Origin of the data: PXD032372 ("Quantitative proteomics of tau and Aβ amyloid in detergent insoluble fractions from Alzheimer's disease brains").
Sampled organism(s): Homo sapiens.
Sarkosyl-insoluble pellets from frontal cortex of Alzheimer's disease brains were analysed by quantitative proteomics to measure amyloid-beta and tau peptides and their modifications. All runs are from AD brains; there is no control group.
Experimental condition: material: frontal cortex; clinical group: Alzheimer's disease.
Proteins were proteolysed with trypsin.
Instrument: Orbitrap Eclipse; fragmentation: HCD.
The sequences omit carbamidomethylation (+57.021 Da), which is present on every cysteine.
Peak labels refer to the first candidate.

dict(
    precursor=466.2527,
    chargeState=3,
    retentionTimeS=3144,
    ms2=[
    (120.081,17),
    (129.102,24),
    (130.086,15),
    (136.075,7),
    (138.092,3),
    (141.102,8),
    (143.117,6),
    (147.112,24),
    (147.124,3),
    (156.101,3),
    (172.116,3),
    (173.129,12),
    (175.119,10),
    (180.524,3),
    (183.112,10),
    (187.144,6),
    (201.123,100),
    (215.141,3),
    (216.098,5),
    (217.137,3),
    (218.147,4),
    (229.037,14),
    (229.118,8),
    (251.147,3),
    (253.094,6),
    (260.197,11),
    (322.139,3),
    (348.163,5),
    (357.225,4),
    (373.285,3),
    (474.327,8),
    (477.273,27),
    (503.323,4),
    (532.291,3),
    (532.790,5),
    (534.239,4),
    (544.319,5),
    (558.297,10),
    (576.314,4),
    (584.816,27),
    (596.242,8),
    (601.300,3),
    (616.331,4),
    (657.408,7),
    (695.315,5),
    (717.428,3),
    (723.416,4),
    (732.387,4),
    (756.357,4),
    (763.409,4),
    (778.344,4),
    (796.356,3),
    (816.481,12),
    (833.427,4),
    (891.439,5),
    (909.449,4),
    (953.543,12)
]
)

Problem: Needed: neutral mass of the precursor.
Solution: The calculation (m/z − 1.00728) × 3 returns 1395.736 Da.

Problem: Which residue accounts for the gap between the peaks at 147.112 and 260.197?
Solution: The spacing of 113.085 matches leucine or isoleucine (L/I), whose residue mass is 113.084.

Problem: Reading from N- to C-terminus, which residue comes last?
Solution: K = lysine.

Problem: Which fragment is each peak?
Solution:
y1-H2O 129.102
y1-NH3 130.086
y1 147.112
y3^2 187.144
a2 201.123
int SQ 216.098
b2 229.118
int HD 253.094
y2 260.197
y3 373.285
y4 474.327
y8^2 477.273
y9-H2O^2 532.291
y9-NH3^2 532.790
y10-NH3^2 576.314
y10^2 584.816
y7 816.481
y8 953.543

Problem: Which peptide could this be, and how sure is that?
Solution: DLSQHDQVTLLK, probability 0.99

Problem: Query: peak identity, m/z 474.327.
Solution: Assignment for m/z 474.327: y4, i.e. the last 4 residues (TLLK), charge 1+.

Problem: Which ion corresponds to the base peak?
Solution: m/z 201.123 represents a2, namely the first 2 residues (DL), charge 1+, minus CO.

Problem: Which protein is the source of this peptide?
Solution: Nuclear receptor subfamily 1 group D member 1 (NR1D1, P20393), residues 462 to 473.